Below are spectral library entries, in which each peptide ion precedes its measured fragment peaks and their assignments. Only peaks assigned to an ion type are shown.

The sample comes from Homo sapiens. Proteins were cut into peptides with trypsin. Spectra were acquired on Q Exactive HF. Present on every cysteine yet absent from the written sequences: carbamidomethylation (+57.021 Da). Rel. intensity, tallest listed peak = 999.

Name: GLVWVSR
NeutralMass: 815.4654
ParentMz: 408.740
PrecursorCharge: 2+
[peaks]
72.081,963 immonium V
86.097,480 immonium L/I
143.118,999 a2
159.091,123 immonium W
171.113,561 b2
175.119,170 y1
245.125,72 y2-NH3
258.160,149 internal VW-CO
262.151,130 y2
265.639,52 y4-NH3 2+
270.181,88 b3
286.155,160 internal VW
323.687,27 y5 2+
344.192,27 y3-NH3
361.219,540 y3
530.277,25 y4-NH3
547.298,770 y4
646.364,219 y5
Confidence: 99%

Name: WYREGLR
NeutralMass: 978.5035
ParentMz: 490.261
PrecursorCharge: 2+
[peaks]
86.097,159 immonium L/I
136.076,811 immonium Y
157.109,17 y1-H2O
158.094,23 y1-NH3
159.092,176 immonium W
175.119,256 y1
271.177,52 y2-NH3
288.203,50 y2
322.155,522 a2
350.150,329 b2
506.248,98 b3
613.344,29 y5-NH3
630.372,999 y5
Confidence: 85%